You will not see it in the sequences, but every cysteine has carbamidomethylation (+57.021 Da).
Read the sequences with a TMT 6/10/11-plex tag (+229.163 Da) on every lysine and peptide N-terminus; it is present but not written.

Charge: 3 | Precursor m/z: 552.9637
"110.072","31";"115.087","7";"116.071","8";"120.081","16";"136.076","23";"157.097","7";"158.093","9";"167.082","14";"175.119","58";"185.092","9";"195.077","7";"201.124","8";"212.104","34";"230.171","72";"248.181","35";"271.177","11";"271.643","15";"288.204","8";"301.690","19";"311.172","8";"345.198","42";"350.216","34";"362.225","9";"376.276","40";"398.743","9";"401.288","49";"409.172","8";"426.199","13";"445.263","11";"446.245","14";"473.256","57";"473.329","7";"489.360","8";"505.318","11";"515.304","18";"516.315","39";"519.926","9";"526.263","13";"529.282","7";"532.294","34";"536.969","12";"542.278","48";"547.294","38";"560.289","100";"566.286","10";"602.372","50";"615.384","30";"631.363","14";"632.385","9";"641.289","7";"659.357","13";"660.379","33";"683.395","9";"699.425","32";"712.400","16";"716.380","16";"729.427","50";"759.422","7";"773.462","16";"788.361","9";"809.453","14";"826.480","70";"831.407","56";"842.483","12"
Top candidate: N(deam)QSVGDPNVDLIR (confidence 0.98)
Modified residues: deamidation on N1
Backbone bonds with an ion: 12 of 12
Precursor neutral mass: 1655.869 Da
Order not fixed by the main ion series: none
Annotation: internal VG at 157.097 | y1-NH3 at 158.093 | y1 at 175.119 | internal PN at 212.104 | tag ion at 230.171 | y2-NH3 at 271.177 | y2 at 288.204 | internal PNV at 311.172 | b1 at 345.198 | y3 at 401.288 | internal DPNV at 426.199 | a2 at 445.263 | b2 at 473.256 | y4 at 516.315 | a3 at 532.294 | b3-H2O at 542.278 | precursor-NH3+++ at 547.294 | b3 at 560.289 | y5 at 615.384 | a4 at 631.363 | b4 at 659.357 | y6-NH3 at 712.400 | b5 at 716.380 | y6 at 729.427 | y7-NH3 at 809.453 | y7 at 826.480 | b6 at 831.407

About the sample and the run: The material is from Mus musculus. Sample details: strain: C57BL/6J; material: pancreatic islets.